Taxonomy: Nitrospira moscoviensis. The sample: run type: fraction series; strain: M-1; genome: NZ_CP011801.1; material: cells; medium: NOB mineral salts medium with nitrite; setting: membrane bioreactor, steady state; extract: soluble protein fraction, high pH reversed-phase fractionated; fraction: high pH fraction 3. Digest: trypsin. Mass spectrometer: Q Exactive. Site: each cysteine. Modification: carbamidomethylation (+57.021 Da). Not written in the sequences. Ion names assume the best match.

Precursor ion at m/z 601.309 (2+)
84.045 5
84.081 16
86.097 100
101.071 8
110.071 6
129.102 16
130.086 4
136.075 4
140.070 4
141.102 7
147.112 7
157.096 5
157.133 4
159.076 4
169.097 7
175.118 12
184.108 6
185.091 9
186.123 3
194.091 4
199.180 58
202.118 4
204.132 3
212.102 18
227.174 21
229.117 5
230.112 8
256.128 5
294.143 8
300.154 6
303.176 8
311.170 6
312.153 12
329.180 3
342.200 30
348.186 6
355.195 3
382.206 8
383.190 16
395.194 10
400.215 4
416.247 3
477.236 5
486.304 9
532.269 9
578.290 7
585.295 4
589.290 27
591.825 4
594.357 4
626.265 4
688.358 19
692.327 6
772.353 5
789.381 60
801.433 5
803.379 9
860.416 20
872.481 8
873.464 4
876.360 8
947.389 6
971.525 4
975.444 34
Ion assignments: y1 175.12, y4 477.24, y5 578.29, y6 692.33, y7 789.38, y7 2+ 395.19, y8 860.42, y9 975.44, b2 227.17, b3 342.20, y7-NH3 772.35, a2 199.18, AP-CO internal 141.10, AP internal 169.10, PN-CO internal 184.11, PN internal 212.10, LD internal 229.12, LDA internal 300.15, imm Q-NH3 84.05, imm L/I 86.10, imm Q 101.07
ID: LLDAPNTSQSR
Probability: 0.99
Modified residues: none | Explained intensity: 58% | Bonds covered: 7 of 10 | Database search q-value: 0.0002 | Protein: HEAT repeat domain-containing protein (NITMOv2_0196, A0A0K2G6N6)